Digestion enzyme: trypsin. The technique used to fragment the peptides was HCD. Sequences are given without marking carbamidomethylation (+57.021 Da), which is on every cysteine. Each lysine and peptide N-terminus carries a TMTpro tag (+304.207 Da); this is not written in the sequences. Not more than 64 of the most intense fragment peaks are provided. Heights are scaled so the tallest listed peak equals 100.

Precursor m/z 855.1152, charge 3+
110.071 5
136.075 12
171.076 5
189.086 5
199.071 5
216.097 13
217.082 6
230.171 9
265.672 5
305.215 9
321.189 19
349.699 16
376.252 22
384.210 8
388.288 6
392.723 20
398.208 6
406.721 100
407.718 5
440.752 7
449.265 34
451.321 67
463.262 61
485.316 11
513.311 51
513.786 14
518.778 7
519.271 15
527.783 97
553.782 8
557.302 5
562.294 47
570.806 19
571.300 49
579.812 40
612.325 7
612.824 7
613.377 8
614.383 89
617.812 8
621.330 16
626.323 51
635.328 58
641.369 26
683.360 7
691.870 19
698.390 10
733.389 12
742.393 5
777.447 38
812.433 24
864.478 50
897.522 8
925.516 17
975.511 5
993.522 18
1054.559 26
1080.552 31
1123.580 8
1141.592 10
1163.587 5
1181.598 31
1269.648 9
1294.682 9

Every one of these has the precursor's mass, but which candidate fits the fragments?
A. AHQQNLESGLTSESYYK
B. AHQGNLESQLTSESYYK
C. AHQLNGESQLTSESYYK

Final answer: B, AHQGNLESQLTSESYYK.

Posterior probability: 0.99
Peak annotations:
110.071: H immonium
136.075: Y immonium
171.076: internal-TS-H2O
189.086: internal-TS
199.071: internal-ES-H2O
216.097: internal-SQ
217.082: internal-ES
305.215: cleaved tag
321.189: b(3)(2+)
349.699: b(4)(2+)
376.252: b(1)
398.208: b(5)-NH3(2+)
406.721: b(5)(2+)
451.321: y(1)
463.262: b(6)(2+)
485.316: a(2)
513.311: b(2)
518.778: b(7)-H2O(2+)
519.271: b(7)-NH3(2+)
527.783: b(7)(2+)
562.294: b(8)-H2O(2+)
571.300: b(8)(2+)
613.377: a(3)
614.383: y(2)
626.323: b(9)-H2O(2+)
635.328: b(9)(2+)
641.369: b(3)
683.360: b(10)-NH3(2+)
691.870: b(10)(2+)
698.390: b(4)
733.389: b(11)-H2O(2+)
742.393: b(11)(2+)
777.447: y(3)
812.433: b(5)
864.478: y(4)
897.522: a(6)
925.516: b(6)
975.511: y(5)-H2O
993.522: y(5)
1054.559: b(7)
1080.552: y(6)
1123.580: b(8)-H2O
1141.592: b(8)
1163.587: y(7)-H2O
1181.598: y(7)
1269.648: b(9)
1294.682: y(8)